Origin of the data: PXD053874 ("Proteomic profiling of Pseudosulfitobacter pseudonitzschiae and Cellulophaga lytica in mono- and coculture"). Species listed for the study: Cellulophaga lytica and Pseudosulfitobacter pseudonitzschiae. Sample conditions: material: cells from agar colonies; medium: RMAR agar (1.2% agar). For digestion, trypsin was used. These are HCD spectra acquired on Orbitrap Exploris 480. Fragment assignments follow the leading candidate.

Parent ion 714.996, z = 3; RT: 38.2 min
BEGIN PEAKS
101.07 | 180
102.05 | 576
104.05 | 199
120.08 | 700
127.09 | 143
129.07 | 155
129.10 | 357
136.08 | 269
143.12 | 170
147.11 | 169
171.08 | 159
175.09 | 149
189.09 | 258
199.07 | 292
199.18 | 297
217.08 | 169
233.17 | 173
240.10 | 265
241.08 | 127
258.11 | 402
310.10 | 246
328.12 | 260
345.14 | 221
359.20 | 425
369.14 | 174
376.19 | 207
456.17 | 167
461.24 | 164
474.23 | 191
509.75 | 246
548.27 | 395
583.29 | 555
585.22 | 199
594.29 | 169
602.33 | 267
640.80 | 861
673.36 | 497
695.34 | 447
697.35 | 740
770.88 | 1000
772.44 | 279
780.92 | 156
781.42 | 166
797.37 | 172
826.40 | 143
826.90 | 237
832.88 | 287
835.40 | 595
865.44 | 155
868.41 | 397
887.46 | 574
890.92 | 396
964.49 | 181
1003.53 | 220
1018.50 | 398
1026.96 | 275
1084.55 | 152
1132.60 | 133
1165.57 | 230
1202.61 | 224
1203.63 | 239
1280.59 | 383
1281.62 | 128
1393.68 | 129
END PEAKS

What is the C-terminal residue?
Arginine [R].

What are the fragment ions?
101.07: immonium Q; 102.05: a1; 104.05: immonium M; 120.08: immonium F; 189.09: a2; 199.07: b2-H2O; 217.08: b2; 240.10: internal-EQ-H2O; 258.11: internal-EQ; 328.12: b3-H2O; 345.14: internal-SEQ; 359.20: y3; 376.19: internal-FLD; 456.17: b4-H2O; 474.23: y4; 509.75: y9++; 583.29: y10++; 585.22: b5-H2O; 602.33: y5; 640.80: y11++; 673.36: y6; 697.35: y12++; 770.88: y13++; 772.44: y7; 826.40: y14-H2O++; 826.90: y14-NH3++; 835.40: y14++; 887.46: y8; 890.92: y15-NH3++; 1018.50: y9; 1165.57: y10; 1280.59: y11; 1393.68: y12

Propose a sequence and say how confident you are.
- ESEQEFLDFMDVAKDSPR [firm, 99%]

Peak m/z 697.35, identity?
The ion y12++ gives the peak at m/z 697.35; it corresponds to the last 12 residues (LDFMDVAKDSPR), charge 2+.

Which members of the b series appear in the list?
b2.

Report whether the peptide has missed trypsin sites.
n = 1; after K14.

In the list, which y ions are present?
y3, y4, y5, y6, y7, y8, y9, y10, y11, y12, y13 and y14.